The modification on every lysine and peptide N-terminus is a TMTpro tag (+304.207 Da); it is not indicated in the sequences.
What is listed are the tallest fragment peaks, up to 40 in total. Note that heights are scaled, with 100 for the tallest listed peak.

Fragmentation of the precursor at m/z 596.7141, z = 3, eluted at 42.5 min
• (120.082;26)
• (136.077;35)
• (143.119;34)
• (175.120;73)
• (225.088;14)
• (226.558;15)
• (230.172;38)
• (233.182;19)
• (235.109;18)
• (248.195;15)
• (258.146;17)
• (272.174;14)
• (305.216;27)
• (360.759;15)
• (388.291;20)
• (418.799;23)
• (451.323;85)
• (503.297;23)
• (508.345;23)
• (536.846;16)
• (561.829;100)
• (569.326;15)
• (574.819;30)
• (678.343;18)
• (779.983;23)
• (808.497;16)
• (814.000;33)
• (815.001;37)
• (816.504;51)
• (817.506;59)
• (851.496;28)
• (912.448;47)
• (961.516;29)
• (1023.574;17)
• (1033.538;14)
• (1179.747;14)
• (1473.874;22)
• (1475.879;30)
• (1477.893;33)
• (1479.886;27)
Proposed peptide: KVTGANTGK
Assignment confidence: fairly high
Close rivals: none
Mods: only the fixed ones
Mass error: +6.6 ppm
Share of listed intensity explained: 17%
Marked peaks: 305.216 is tag ion, 418.799 is b2++, 451.323 is y1, 508.345 is y2, 851.496 is y6, 1179.747 is b6

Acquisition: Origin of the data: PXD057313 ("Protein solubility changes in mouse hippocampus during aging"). This sample is of Mus musculus origin. Sample details: run type: fraction series; material: hippocampus; fraction: 20. Digested with trypsin. Fragmentation was carried out by HCD, with Orbitrap Exploris 480 as the instrument.